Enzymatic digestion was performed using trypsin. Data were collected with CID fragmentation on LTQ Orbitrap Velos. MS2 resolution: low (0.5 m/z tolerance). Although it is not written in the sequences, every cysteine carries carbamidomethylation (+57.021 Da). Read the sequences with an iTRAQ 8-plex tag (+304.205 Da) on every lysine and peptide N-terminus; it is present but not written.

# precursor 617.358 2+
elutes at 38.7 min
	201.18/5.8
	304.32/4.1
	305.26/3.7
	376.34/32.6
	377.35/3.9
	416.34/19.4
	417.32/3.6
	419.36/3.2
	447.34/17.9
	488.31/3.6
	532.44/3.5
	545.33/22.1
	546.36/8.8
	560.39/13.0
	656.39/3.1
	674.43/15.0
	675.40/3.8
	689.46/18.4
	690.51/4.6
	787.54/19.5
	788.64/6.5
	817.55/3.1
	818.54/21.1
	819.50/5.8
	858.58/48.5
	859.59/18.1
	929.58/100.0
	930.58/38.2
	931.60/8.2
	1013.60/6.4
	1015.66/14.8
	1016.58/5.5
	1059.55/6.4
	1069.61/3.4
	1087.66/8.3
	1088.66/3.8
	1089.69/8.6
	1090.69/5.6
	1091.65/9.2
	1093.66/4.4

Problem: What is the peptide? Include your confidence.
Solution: AALEELQR
Est. probability: 99%

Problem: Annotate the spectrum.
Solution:
y3 416.34
y4 545.33
y5 674.43
y6 787.54
y7 858.58
b1 376.34
b2 447.34
b3 560.39
b4 689.46
b5 818.54
b7 1059.55
y5-H2O 656.39
a2 419.36
a3 532.44
b1 M+1 377.35
y3 M+1 417.32
y4 M+1 546.36
y5 M+1 675.40
b4 M+1 690.51
y6 M+1 788.64
b5 M+1 819.50
y7 M+1 859.59

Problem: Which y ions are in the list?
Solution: y3, y4, y5, y6 and y7.

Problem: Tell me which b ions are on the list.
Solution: b1, b2, b3, b4, b5 and b7.

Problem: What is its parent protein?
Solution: Tubulin gamma complex component 3 (Tubgcp3, A0A8I6GLP6, Rattus norvegicus), residues 823 to 830.